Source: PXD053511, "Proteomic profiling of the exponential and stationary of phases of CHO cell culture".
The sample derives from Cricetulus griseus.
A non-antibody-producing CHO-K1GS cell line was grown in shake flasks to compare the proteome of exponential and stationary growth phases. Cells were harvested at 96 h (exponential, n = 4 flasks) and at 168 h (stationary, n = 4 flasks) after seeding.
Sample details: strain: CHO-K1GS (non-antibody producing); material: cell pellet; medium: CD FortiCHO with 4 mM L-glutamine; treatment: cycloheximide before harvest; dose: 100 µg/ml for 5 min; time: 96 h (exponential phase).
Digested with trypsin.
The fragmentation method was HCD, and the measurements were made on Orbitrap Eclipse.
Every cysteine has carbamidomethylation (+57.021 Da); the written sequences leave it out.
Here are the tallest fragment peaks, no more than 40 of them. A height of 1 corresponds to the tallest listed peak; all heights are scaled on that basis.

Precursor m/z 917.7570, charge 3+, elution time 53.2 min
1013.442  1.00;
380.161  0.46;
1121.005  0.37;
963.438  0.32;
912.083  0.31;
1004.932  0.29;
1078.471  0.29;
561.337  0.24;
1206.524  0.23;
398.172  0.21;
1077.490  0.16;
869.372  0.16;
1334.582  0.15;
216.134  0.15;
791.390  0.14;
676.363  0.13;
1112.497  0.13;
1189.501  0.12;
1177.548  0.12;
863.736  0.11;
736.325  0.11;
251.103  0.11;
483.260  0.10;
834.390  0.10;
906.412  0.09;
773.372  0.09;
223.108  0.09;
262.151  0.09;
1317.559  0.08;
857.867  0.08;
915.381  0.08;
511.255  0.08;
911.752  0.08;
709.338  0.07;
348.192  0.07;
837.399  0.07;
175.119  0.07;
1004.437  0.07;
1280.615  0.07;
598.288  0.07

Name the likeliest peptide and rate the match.
#1 YSFLSKPVDENHQQDGDDDSLVSR (prob. 99%)

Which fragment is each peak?
y1	175.119
int. SK	216.134
a2	223.108
b2	251.103
y2	262.151
int. SFL	348.192
b3-18	380.161
b3	398.172
a4	483.260
b4	511.255
y5	561.337
b5	598.288
y6	676.363
b12(2+)	709.338
y13(2+)	736.325
b13(2+)	773.372
y7	791.390
y22(3+)	834.390
b14(2+)	837.399
y15(2+)	857.867
y8	906.412
precursor-18(3+)	911.752
precursor-17(3+)	912.083
y16(2+)	915.381
y9	963.438
y18-18(2+)	1004.437
y18-17(2+)	1004.932
y18(2+)	1013.442
y19(2+)	1077.490
y10	1078.471
y20-17(2+)	1112.497
y20(2+)	1121.005
y21(2+)	1177.548
y11-17	1189.501
y11	1206.524
b11	1280.615
y12-17	1317.559
y12	1334.582